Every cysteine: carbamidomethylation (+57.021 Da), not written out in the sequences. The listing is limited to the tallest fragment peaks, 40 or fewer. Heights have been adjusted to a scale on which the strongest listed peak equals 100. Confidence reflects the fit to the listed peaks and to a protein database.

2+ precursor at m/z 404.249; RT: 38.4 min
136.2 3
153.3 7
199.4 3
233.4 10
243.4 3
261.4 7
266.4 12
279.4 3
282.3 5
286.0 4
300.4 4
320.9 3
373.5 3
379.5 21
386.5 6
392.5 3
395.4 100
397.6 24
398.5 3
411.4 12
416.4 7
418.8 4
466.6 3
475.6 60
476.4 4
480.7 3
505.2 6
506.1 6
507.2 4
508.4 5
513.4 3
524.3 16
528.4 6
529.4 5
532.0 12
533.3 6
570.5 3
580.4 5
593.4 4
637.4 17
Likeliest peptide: EGLELLK(+6) (strong, 95%)
Chemical formula: C30[13C]6H64N8O12
Monoisotopic mass: 806.4845 Da
Intensity explained: 49%
Backbone bonds with an ion: 4 of 6
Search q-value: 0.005
Residues the ladder does not order: E1-L3
Matched peaks:
mz,ion
395.4,parent-H2O^2
379.5,y3
637.4,b6-H2O
524.3,b5-H2O
266.4,y2
411.4,b4-H2O
153.3,y1
282.3,b3-H2O
508.4,y4
300.4,b3
136.2,y1-NH3

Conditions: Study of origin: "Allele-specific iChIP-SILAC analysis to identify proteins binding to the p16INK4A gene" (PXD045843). Sample organism: Homo sapiens. Sample details: strain: HCT116; material: cells; treatment: anti-FLAG immunoprecipitation (iChIP of p16INK4A locus). Protease used: trypsin. Which instrument and fragmentation? LTQ Orbitrap Velos and CID. Low-resolution MS/MS; allow 0.5 m/z on fragment masses.